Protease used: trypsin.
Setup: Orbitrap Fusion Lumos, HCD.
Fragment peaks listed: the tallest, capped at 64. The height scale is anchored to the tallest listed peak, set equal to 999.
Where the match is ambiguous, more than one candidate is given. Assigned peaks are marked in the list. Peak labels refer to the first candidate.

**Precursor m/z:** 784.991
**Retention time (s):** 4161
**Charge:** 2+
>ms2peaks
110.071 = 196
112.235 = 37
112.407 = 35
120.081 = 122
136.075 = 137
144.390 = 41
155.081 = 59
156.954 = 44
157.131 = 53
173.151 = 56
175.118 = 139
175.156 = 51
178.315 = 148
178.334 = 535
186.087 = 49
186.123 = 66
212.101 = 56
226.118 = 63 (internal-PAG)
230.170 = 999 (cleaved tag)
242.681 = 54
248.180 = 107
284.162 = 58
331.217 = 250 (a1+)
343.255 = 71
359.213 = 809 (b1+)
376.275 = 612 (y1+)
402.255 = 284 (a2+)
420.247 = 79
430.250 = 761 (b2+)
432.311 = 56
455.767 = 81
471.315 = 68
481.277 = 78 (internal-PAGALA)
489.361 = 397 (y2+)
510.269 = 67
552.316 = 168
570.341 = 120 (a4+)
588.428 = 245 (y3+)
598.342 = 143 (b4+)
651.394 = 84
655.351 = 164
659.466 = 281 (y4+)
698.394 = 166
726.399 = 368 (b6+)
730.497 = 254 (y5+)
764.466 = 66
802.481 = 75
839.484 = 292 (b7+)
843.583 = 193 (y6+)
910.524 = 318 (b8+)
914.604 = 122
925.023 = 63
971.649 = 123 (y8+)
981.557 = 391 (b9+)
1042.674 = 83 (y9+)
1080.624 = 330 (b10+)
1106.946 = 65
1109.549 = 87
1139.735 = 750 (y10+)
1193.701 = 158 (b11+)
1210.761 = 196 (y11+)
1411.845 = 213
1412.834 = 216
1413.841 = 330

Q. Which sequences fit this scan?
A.
  (tmt)-EAPAGALAAVLK(tmt) | 99%

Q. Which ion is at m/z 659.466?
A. m/z 659.466 is due to y4+, that is, the last 4 residues (AVLK), charge 1+.

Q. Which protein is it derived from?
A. Deoxyhypusine synthase (DHPS, P49366), residues 8 to 19.

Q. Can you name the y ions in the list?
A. y1, y2, y3, y4, y5, y6, y8, y9, y10 and y11.

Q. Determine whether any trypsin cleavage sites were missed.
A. No, none.